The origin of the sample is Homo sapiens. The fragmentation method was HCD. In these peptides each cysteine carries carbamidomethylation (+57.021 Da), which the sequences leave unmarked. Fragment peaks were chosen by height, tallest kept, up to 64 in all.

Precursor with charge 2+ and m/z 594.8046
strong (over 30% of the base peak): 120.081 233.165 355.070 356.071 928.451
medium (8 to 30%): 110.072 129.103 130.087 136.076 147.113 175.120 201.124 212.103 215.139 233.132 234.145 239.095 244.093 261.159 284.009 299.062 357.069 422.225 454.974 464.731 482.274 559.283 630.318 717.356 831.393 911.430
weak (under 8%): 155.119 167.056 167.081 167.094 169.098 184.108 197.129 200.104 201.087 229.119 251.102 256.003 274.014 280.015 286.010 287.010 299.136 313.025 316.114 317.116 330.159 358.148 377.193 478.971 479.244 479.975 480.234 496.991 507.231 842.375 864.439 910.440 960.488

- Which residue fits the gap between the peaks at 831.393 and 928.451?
  For a gap of 97.058, the match is proline (P), with residue mass 97.053.

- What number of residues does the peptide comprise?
  Its length is 11 residues.

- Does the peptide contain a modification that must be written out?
  No modifications to list.

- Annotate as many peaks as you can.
  y1	147.113
y2	234.145
y4	422.225
y7	717.356
y8	831.393
y9	928.451
y9^2+	464.731
b2	261.159
b5	559.283
b6	630.318
y1-H2O	129.103
y1-NH3	130.087
y9-H2O	910.440
y9-NH3	911.430
a2	233.165
internal PN-CO	184.108
internal PN	212.103
internal PNS	299.136
internal PNSAH	507.231
H immonium	110.072
F immonium	120.081

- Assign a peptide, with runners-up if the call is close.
    FLPNSAHSTSK (firm)

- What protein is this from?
  CASP8-associated protein 2 (CASP8AP2, Q9UKL3), residues 890 to 900.